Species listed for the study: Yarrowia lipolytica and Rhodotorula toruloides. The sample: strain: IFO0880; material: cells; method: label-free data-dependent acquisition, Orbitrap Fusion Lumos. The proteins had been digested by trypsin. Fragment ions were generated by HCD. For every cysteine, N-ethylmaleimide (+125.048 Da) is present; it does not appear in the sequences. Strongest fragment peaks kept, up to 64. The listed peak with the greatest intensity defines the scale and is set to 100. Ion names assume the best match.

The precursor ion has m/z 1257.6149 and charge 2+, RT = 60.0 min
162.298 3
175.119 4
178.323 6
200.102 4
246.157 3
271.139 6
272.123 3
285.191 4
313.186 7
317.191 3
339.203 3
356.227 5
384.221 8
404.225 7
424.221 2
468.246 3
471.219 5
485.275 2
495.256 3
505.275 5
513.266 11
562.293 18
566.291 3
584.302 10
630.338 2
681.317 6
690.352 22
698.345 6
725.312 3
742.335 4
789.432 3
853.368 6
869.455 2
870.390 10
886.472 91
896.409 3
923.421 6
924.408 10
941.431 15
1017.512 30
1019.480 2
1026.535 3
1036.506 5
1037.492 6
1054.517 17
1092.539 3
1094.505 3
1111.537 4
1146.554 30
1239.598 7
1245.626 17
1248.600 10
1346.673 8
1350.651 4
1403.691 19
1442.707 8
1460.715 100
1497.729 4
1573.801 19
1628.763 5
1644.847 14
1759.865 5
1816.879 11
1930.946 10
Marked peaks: 175.119 y1, 246.157 y2, 317.191 y3, 404.225 y4, 505.275 y5, 562.293 y6, 690.352 y7, 886.472 y9, 1017.512 y10, 1146.554 y11, 1245.626 y12, 1346.673 y13, 1403.691 y14, 1460.715 y15, 1573.801 y16, 1644.847 y17, 1759.865 y18, 1816.879 y19, 1930.946 y20, 200.102 b3, 313.186 b4, 384.221 b5, 513.266 b6, 584.302 b7, 698.345 b8, 870.390 b10, 941.431 b11, 1054.517 b12, 1111.537 b13, 1497.729 b17, 1628.763 b18, 869.455 y9-NH3, 1442.707 y15-H2O, 495.256 b6-H2O, 566.291 b7-H2O, 681.317 b8-NH3, 853.368 b10-NH3, 923.421 b11-H2O, 924.408 b11-NH3, 1036.506 b12-H2O, 1037.492 b12-NH3, 1094.505 b13-NH3, 1350.651 b16-H2O, 285.191 a4, 356.227 a5, 485.275 a6, 1248.600 precursor-H2O²⁺, 272.123 AEA internal
Candidates:
1. AGAIAEANGDAIGGTVEMPVQGTSAAR 99%
PTMs: none; Molecular formula: C103H172N32O39S; Calculated mass: 2513.2180 Da; Cleavages seen: 23 of 26; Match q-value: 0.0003; Stretches of unproven order: A1-A3, P19-V20